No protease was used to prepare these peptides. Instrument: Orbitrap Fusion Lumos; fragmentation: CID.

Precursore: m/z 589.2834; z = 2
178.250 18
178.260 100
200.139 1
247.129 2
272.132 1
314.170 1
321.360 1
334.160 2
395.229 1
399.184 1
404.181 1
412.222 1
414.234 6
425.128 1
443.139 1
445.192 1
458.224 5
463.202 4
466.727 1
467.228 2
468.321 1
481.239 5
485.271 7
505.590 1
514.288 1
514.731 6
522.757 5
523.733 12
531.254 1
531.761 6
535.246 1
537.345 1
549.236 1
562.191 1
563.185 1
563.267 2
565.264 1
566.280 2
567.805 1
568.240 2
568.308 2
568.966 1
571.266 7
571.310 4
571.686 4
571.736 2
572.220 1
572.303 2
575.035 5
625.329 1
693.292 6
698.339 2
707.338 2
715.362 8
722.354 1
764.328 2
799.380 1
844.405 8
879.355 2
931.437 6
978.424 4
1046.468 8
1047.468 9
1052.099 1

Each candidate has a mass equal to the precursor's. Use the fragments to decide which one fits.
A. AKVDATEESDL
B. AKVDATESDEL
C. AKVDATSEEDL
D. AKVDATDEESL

AKVDATEESDL, choice A. Matched ions (b and y): 15 for A, 11 for B, 11 for C and 9 for D.

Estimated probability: 99%
Interpreted peaks: 200.139 b2 | 247.129 y2 | 334.160 y3 | 414.234 b4 | 445.192 y4-H2O | 463.202 y4 | 485.271 b5 | 514.731 b10-H2O++ | 523.733 b10++ | 568.308 b6-H2O | 693.292 y6 | 698.339 b7-NH3 | 715.362 b7 | 764.328 y7 | 844.405 b8 | 879.355 y8 | 931.437 b9 | 978.424 y9 | 1046.468 b10 | 1047.468 b10 13C